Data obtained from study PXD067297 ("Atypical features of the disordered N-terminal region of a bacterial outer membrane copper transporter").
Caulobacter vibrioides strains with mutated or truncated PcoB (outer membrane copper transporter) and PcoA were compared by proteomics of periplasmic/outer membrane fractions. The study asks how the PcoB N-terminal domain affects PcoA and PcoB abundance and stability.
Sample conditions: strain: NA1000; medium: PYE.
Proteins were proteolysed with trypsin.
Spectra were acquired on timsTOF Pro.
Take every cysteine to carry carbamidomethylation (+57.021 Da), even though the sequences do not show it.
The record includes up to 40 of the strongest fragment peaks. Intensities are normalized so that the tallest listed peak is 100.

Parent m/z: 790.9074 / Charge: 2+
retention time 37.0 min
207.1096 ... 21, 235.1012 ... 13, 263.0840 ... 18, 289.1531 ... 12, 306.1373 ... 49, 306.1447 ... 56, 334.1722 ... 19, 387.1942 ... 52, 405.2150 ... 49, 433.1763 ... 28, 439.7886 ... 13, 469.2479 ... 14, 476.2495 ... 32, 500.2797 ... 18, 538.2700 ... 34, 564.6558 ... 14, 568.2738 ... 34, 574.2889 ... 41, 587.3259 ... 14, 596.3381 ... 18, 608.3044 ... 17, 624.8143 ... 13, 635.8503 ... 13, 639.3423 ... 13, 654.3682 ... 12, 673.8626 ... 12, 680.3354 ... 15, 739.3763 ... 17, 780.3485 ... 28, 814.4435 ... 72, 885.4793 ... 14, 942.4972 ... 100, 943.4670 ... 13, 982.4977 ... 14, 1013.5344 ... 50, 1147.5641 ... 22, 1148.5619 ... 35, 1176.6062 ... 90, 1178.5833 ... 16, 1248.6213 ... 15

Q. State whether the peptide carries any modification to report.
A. No, none.

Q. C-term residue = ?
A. Arginine (R)

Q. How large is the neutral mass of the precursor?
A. M = (m/z − 1.00728) × 2 = 1579.800 Da.

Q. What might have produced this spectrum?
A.
#1 AYAVYAGAGGLSLPDR [firm, 99%]

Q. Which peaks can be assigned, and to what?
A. 387.1942 (y3) | 500.2797 (y4) | 587.3259 (y5) | 814.4435 (y8) | 885.4793 (y9) | 942.4972 (y10) | 1013.5344 (y11) | 1176.6062 (y12) | 673.8626 (y14^2) | 306.1447 (b3) | 405.2150 (b4) | 568.2738 (b5) | 207.1096 (a2)

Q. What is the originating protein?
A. Zinc metalloprotease (CCNA_03619, A0A0H3CCN8), residues 201 to 216.

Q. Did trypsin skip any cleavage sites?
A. Missed cleavages: none.